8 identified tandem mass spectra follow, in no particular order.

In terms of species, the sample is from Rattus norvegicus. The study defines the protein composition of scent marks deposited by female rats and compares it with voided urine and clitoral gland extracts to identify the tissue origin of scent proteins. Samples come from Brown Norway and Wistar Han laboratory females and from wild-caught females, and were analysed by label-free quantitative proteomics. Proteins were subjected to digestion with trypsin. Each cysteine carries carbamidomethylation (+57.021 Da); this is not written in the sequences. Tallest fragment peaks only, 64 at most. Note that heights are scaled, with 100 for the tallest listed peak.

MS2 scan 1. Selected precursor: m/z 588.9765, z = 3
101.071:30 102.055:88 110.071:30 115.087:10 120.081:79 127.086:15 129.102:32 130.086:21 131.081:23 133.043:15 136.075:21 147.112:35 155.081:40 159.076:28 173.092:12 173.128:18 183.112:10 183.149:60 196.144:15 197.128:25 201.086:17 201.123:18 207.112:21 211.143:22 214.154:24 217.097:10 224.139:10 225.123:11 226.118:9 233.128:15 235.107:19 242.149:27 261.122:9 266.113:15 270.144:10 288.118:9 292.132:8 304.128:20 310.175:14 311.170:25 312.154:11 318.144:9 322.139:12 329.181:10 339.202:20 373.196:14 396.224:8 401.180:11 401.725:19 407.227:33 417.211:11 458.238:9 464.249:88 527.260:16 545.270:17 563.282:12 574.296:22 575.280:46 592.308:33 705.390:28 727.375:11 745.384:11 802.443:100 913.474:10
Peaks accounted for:
m/z 101.071: a1+
m/z 102.055: imm. E
m/z 120.081: imm. F
m/z 127.086: int(GP-CO)
m/z 129.102: y1-H2O+
m/z 130.086: y1-NH3+
m/z 131.081: int(SA-CO)
m/z 136.075: imm. Y
m/z 147.112: y1+
m/z 155.081: int(GP)
m/z 159.076: int(SA)
m/z 173.092: int(AE-CO)
m/z 173.128: int(LS-CO)
m/z 183.112: int(LS-H2O)
m/z 183.149: int(PI-CO)
m/z 201.086: int(AE)
m/z 201.123: int(LS)
m/z 207.112: int(SF-CO)
m/z 211.143: int(PI)
m/z 214.154: a2+
m/z 217.097: int(SF-H2O)
m/z 224.139: b2-H2O+
m/z 225.123: b2-NH3+
m/z 233.128: int(PY-CO)
m/z 235.107: int(SF)
m/z 242.149: b2+
m/z 261.122: int(PY)
m/z 288.118: int(SAE)
m/z 304.128: int(SFS-H2O)
m/z 310.175: y2+
m/z 311.170: b3-H2O+
m/z 312.154: b3-NH3+
m/z 318.144: int(GPY)
m/z 322.139: int(SFS)
m/z 329.181: b3+
m/z 339.202: int(PIQ)
m/z 396.224: int(PIQG)
m/z 401.725: y7++
m/z 407.227: y3+
m/z 458.238: b4-H2O+
m/z 464.249: y4+
m/z 545.270: b5-H2O+
m/z 563.282: b5+
m/z 575.280: y5-NH3+
m/z 592.308: y5+
m/z 705.390: y6+
m/z 745.384: b7-H2O+
m/z 802.443: y7+
m/z 913.474: y8-H2O+
Candidate sequences:
  QLSFSLSAEPIQGPYK - almost certain

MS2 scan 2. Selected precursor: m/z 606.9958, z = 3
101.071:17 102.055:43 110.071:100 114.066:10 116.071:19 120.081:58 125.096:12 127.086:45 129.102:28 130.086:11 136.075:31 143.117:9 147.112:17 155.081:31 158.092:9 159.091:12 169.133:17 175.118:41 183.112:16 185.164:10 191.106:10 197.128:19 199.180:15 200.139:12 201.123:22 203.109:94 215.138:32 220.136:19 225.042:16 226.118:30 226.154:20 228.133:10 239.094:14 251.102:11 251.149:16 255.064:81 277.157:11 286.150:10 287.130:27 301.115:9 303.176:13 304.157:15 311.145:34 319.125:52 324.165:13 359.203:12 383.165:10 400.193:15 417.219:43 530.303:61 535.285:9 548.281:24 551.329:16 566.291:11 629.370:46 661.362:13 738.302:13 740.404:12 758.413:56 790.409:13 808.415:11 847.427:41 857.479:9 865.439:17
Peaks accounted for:
m/z 101.071: imm. Q
m/z 102.055: a1+
m/z 110.071: imm. H
m/z 158.092: y1-NH3+
m/z 175.118: y1+
m/z 215.138: a2+
m/z 286.150: y2-NH3+
m/z 303.176: y2+
m/z 324.165: int(SVH)
m/z 400.193: y3-NH3+
m/z 417.219: y3+
m/z 530.303: y4+
m/z 548.281: b5-H2O+
m/z 566.291: b5+
m/z 629.370: y5+
m/z 661.362: b6-H2O+
m/z 740.404: y6-H2O+
m/z 758.413: y6+
m/z 790.409: b7-H2O+
m/z 808.415: b7+
m/z 847.427: b8-H2O+
m/z 857.479: y7+
m/z 865.439: b8+
Candidate sequences:
  ELSVHLEGPVEVLNQR - almost certain

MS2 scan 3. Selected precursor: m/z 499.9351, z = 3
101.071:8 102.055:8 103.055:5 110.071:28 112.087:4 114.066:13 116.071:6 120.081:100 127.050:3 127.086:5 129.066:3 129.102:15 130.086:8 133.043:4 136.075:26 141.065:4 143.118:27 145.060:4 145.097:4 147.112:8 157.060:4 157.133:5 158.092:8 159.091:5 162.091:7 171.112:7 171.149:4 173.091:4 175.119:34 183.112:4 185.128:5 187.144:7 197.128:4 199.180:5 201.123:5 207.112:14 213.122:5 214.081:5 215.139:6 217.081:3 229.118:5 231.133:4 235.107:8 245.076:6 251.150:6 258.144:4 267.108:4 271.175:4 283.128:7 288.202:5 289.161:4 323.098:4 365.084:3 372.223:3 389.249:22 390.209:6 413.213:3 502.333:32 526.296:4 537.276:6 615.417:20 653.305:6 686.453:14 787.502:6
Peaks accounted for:
m/z 112.087: imm. R-NH3
m/z 120.081: imm. F
m/z 127.050: int(SG-H2O)
m/z 145.060: int(SG)
m/z 145.097: int(TA-CO)
m/z 157.133: int(AI-CO)
m/z 158.092: y1-NH3+
m/z 173.091: int(TA)
m/z 175.119: y1+
m/z 185.128: int(AI)
m/z 187.144: int(LT-CO)
m/z 197.128: int(LT-H2O)
m/z 207.112: a2+
m/z 215.139: int(LT)
m/z 235.107: b2+
m/z 271.175: y2-NH3+
m/z 288.202: y2+
m/z 372.223: y3-NH3+
m/z 389.249: y3+
m/z 502.333: y4+
m/z 615.417: y5+
m/z 686.453: y6+
m/z 787.502: y7+
Candidate sequences:
  FSGSSSGTTAILTIR - almost certain

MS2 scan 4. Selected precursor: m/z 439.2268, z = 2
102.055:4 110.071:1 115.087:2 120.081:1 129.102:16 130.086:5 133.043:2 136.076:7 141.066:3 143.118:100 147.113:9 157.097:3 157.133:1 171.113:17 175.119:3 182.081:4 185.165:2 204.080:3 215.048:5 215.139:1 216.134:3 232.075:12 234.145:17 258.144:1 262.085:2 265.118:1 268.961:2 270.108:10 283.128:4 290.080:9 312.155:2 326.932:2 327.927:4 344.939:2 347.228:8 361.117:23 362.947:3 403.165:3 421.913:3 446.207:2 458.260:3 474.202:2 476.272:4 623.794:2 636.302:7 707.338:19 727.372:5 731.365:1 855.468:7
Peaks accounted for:
m/z 102.055: imm. E
m/z 129.102: y1-H2O+
m/z 130.086: y1-NH3+
m/z 133.043: imm. C(cam)
m/z 143.118: a2+
m/z 147.113: y1+
m/z 171.113: b2+
m/z 204.080: int(AC-CO)
m/z 216.134: y2-H2O+
m/z 232.075: int(AC)
m/z 234.145: y2+
m/z 262.085: int(CE-CO)
m/z 290.080: int(CE)
m/z 347.228: y3+
m/z 361.117: int(ACE)
m/z 403.165: int(CEI)
m/z 458.260: y4-H2O+
m/z 474.202: int(IACE)
m/z 476.272: y4+
m/z 636.302: y5+
m/z 707.338: y6+
Candidate sequences:
  GIACEISK - almost certain

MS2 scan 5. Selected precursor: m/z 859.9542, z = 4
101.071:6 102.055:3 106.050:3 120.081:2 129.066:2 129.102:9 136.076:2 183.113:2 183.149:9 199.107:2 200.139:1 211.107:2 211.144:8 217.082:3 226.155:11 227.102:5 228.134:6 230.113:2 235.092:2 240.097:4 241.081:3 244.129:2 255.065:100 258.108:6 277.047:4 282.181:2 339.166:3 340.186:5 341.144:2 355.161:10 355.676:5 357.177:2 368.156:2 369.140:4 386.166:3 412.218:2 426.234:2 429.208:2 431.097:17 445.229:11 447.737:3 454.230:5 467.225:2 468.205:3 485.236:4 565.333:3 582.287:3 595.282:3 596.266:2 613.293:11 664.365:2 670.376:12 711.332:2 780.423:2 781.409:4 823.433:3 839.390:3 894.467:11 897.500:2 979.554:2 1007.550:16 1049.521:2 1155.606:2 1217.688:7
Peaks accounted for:
m/z 101.071: imm. Q
m/z 102.055: imm. E
m/z 106.050: y1+
m/z 217.082: y2-H2O+
m/z 235.092: y2+
m/z 282.181: int(PLA)
m/z 339.166: int(EQV-H2O)
m/z 340.186: int(LPE)
m/z 341.144: int(PDQ)
m/z 355.161: int(PEQ)
m/z 355.676: b7++
m/z 357.177: int(EQV)
m/z 368.156: int(QEQ-H2O)
m/z 386.166: int(QEQ)
m/z 412.218: b8++
m/z 445.229: y4+
m/z 447.737: b9++
m/z 454.230: int(DQPL)
m/z 467.225: b5-H2O+
m/z 468.205: b5-NH3+
m/z 485.236: b5+
m/z 565.333: int(PKPLE)
m/z 582.287: int(PEQVQ)
m/z 595.282: b6-H2O+
m/z 596.266: b6-NH3+
m/z 613.293: b6+
m/z 664.365: int(PLPEQV)
m/z 670.376: y6+
m/z 711.332: int(PEQVQE)
m/z 780.423: y7-H2O+
m/z 781.409: y7-NH3+
m/z 823.433: b8+
m/z 894.467: b9+
m/z 897.500: y8+
m/z 979.554: a10+
m/z 1007.550: b10+
m/z 1217.688: b12+
Candidate sequences:
  KGSPDQPLALPLPEQVQEQVQEQVQPKPLES - highly likely

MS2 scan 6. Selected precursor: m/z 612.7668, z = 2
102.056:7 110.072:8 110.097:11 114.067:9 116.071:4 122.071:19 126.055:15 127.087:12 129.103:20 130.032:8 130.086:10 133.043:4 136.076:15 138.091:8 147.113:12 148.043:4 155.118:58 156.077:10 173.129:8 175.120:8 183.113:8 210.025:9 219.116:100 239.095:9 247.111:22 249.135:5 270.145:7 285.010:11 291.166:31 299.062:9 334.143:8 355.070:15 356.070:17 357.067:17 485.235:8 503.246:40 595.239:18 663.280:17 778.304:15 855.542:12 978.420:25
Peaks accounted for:
m/z 129.103: y1-H2O+
m/z 130.086: y1-NH3+
m/z 133.043: imm. C(cam)
m/z 147.113: y1+
m/z 183.113: b2-CH4SO+
m/z 219.116: a2+
m/z 247.111: b2+
m/z 270.145: b3-CH4SO+
m/z 291.166: y3+
m/z 334.143: b3+
m/z 485.235: y5-H2O+
m/z 503.246: y5+
m/z 663.280: y6+
m/z 778.304: y7+
m/z 978.420: y9+
Candidate sequences:
  M(+15.99)VSLDCPDGSK - almost certain

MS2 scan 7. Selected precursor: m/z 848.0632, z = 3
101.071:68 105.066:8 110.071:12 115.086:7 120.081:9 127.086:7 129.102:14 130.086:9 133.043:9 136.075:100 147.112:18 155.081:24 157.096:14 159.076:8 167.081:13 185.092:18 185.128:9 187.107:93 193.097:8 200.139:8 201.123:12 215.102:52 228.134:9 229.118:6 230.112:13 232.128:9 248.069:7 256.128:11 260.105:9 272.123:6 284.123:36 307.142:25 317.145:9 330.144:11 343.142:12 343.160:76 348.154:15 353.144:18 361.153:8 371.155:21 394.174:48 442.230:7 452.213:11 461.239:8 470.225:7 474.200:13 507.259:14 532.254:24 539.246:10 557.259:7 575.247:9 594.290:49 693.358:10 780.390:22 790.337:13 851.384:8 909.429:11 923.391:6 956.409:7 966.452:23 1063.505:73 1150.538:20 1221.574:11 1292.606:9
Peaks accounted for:
m/z 101.071: imm. Q
m/z 127.086: int(PG-CO)
m/z 129.102: y1-H2O+
m/z 130.086: y1-NH3+
m/z 133.043: imm. C(cam)
m/z 136.075: imm. Y
m/z 147.112: y1+
m/z 155.081: int(PG)
m/z 157.096: int(SP-CO)
m/z 159.076: int(AS)
m/z 167.081: int(SP-H2O)
m/z 185.092: int(SP)
m/z 185.128: int(LA)
m/z 187.107: a2+
m/z 200.139: int(VQ-CO)
m/z 201.123: int(SI)
m/z 215.102: b2+
m/z 228.134: int(VQ)
m/z 230.112: int(TQ)
m/z 248.069: int(SC)
m/z 256.128: int(ASP)
m/z 260.105: int(QM)
m/z 272.123: int(SPS)
m/z 284.123: int(PGE)
m/z 307.142: y2+
m/z 317.145: int(TQS)
m/z 330.144: int(PSY-H2O)
m/z 343.142: int(QMT-H2O)
m/z 343.160: b3+
m/z 348.154: int(PSY)
m/z 361.153: int(QMT)
m/z 371.155: int(SPGE)
m/z 394.174: y3+
m/z 461.239: int(PSYL)
m/z 470.225: int(PGESV)
m/z 474.200: b4+
m/z 507.259: y4+
m/z 532.254: y10++
m/z 557.259: int(PGESVS)
m/z 575.247: b5+
m/z 594.290: y5+
m/z 693.358: y6+
m/z 780.390: y7+
m/z 790.337: b7+
m/z 909.429: y8+
m/z 956.409: b9-H2O+
m/z 966.452: y9+
m/z 1063.505: y10+
m/z 1150.538: y11+
m/z 1221.574: y12+
m/z 1292.606: y13+
Candidate sequences:
  DVQMTQSPSYLAASPGESVSISCK - almost certain

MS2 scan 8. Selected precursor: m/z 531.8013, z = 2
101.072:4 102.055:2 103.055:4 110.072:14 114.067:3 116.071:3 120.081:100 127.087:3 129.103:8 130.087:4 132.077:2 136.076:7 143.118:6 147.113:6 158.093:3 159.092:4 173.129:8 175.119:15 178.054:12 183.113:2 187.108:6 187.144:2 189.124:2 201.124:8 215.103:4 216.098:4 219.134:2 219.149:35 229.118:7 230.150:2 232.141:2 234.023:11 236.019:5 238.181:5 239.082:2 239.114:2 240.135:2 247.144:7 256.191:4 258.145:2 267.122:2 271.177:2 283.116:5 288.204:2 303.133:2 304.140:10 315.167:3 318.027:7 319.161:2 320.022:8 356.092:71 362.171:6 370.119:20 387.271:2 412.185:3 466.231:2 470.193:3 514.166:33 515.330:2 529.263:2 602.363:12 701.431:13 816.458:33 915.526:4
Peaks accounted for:
m/z 101.072: imm. Q
m/z 120.081: imm. F
m/z 158.093: y1-NH3+
m/z 175.119: y1+
m/z 187.108: int(VS)
m/z 215.103: int(VD)
m/z 216.098: int(SQ)
m/z 219.149: a2+
m/z 247.144: b2+
m/z 271.177: y2-NH3+
m/z 288.204: y2+
m/z 315.167: int(VSQ)
m/z 362.171: b3+
m/z 387.271: y3+
m/z 515.330: y4+
m/z 602.363: y5+
m/z 701.431: y6+
m/z 816.458: y7+
m/z 915.526: y8+
Candidate sequences:
  FVDVSQVIR - almost certain